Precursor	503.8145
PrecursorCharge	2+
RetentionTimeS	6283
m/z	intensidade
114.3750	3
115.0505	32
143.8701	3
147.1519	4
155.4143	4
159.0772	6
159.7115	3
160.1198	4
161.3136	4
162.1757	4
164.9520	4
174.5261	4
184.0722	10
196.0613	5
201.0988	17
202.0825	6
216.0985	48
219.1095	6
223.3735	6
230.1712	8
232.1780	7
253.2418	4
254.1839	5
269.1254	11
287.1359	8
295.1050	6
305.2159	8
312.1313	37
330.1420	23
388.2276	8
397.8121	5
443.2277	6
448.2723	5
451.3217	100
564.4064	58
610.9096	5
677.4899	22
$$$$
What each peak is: {"y1": 451.3217, "y2": 564.4064, "y3": 677.4899, "b2": 115.0505, "b3": 216.0985, "b4": 330.1420, "b5": 443.2277, "b4-H2O": 312.1313, "int. GT": 159.0772, "tag ion": 305.2159}
Proposed peptide: GGTNIIK(+304.21)
Est. probability: 0.95
Not ruled out: none
Modifications: a TMTpro tag on K7 | Monoisotopic mass: 1005.6143 Da | Mass error: +0.1 ppm | Cleavages seen: 5 of 6 | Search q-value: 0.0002 | Protein: Casein kinase II subunit alpha' (Csnk2a2, O54833) | Protein's organism: Mus musculus | Neutral mass: 1005.614 Da

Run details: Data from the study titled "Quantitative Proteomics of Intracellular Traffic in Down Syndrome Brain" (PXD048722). Species sampled: Mus musculus. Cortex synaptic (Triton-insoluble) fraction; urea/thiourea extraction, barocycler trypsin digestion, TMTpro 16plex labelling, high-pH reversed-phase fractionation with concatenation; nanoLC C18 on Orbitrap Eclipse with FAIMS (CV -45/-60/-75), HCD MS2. Experimental condition: strain: Ts65Dn x B6C3F1 offspring; material: cerebral cortex synaptic fraction; extract: Triton-insoluble synaptic fraction. Digestion: trypsin.